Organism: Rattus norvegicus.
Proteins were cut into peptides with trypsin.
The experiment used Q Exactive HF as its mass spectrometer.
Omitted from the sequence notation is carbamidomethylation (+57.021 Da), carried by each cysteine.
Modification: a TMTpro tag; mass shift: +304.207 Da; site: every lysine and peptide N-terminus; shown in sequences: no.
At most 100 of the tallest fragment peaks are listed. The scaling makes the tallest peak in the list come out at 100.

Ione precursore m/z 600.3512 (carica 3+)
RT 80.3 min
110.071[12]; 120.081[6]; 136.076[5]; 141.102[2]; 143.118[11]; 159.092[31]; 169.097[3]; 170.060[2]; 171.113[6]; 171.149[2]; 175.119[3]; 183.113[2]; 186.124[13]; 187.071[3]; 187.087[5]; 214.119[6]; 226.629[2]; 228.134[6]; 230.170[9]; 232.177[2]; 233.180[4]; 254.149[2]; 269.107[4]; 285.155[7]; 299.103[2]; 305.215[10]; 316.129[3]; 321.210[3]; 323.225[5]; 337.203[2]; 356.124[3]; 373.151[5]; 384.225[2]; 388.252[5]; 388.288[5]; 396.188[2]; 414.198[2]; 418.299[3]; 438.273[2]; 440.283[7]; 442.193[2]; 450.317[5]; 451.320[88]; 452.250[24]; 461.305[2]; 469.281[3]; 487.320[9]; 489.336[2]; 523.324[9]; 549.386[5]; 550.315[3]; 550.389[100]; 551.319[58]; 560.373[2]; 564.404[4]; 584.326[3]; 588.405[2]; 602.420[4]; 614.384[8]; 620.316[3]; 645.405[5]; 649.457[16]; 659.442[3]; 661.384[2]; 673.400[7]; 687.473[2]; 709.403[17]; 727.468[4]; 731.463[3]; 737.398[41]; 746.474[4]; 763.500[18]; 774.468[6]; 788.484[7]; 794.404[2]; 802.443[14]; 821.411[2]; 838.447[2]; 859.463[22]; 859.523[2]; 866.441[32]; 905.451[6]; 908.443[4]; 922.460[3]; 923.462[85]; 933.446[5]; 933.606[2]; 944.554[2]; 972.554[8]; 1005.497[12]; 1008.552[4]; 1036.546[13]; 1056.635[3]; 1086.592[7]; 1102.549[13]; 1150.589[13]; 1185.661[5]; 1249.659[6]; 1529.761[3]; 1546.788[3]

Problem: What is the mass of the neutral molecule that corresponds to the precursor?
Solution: In daltons, 1798.032, from (m/z − 1.00728) × 3.

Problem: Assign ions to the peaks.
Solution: y(1)+ +K 451.320, y(2)+ +V 550.389, y(3)+ +V 649.457, y(4)+ +N 763.500, y(6)+ +GL 933.606, b(1)+ +M(+15.99) 452.250, b(2)+ +V 551.319, b(3)+ +W 737.398, b(4)+ +E 866.441, b(5)+ +G 923.462, b(6)+ +L 1036.546, b(7)+ +N 1150.589, b(8)+ +V 1249.659, y(4)-NH3+ 746.474, b(2)-CH4SO+ 487.320, b(3)-CH4SO+ 673.400, b(4)-CH4SO+ 802.443, b(5)-CH4SO+ 859.463, b(5)-H2O+ 905.451, b(6)-CH4SO+ 972.554, b(7)-CH4SO+ 1086.592, b(8)-CH4SO+ 1185.661, a(2)+ 523.324, a(3)+ 709.403, a(4)+ 838.447, a(6)+ 1008.552, internal-GL-CO 143.118, internal-GL 171.113, internal-NV-CO 186.124, internal-EG 187.071, internal-NV 214.119, internal-LN 228.134, internal-GLN 285.155, internal-WE 316.129, internal-WEG 373.151, internal-GLNV 384.225, internal-EGLN 414.198, Imm-W 159.092, tag ion 305.215

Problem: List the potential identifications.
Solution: M(+15.99)VWEGLNVVK (secure)

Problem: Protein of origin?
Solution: Nucleoside diphosphate kinase B (Nme2, P19804), residues 76 to 85; number of other genes with the same peptide: 1.

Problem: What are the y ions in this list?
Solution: y1, y2, y3, y4 and y6.

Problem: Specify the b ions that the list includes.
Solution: b1, b2, b3, b4, b5, b6, b7 and b8.

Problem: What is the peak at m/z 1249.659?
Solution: The annotation at m/z 1249.659 is b(8)+, which stands for the first 8 residues (MVWEGLNV), charge 1+.